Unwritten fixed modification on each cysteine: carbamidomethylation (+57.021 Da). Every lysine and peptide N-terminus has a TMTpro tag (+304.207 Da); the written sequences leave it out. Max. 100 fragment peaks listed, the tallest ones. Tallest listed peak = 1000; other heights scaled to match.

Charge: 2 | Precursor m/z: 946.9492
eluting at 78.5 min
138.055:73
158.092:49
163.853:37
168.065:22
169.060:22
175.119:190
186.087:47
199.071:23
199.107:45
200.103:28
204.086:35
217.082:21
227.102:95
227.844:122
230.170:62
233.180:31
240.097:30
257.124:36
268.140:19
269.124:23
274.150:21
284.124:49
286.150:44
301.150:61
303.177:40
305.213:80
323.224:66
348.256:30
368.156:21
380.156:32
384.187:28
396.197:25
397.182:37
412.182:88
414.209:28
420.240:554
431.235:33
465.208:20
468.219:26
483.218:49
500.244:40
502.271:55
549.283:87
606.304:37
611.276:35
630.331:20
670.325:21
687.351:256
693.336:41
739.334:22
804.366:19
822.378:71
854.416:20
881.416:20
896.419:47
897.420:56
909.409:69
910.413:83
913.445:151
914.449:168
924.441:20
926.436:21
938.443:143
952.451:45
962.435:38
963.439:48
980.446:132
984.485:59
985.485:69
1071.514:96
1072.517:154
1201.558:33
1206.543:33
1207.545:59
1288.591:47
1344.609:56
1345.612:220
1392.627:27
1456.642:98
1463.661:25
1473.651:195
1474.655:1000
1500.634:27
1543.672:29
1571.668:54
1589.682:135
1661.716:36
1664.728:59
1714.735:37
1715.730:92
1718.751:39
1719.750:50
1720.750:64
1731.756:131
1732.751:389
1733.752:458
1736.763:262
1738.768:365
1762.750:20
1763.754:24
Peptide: N[+0.9840]EGSESAPEGQAQQR
Estimated probability: 99%
Other possibilities: -
PTMs: deamidation on N1 | Chemical formula: C69[13C]7H122N22[15N]2O32 | Calculated mass: 1891.8833 Da | Intensity explained: 36% | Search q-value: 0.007 | Organism: Homo sapiens | Measured neutral mass: 1891.884 Da
Matched peaks:
175.12  y1
303.18  y2
431.24  y3
502.27  y4
630.33  y5
687.35  y6
913.45  y8
984.49  y9
1071.51  y10
1344.61  y13
1473.65  y14
420.24  b1
549.28  b2
606.30  b3
693.34  b4
822.38  b5
909.41  b6
980.45  b7
1206.54  b9
158.09  y1-NH3
286.15  y2-NH3
414.21  y3-NH3
670.33  y6-NH3
896.42  y8-NH3
804.37  b5-H2O
962.44  b7-H2O
881.42  a6
952.45  a7
257.12  int GQA
284.12  int PEG
412.18  int PEGQ
483.22  int PEGQA
611.28  int PEGQAQ
305.21  intact tag
914.45  y8 iso1
985.49  y9 iso1

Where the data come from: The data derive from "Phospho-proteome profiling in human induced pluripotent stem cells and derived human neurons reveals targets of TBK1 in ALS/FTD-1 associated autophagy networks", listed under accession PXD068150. Sample from Homo sapiens. enzyme=trypsin. Fragmentation | HCD.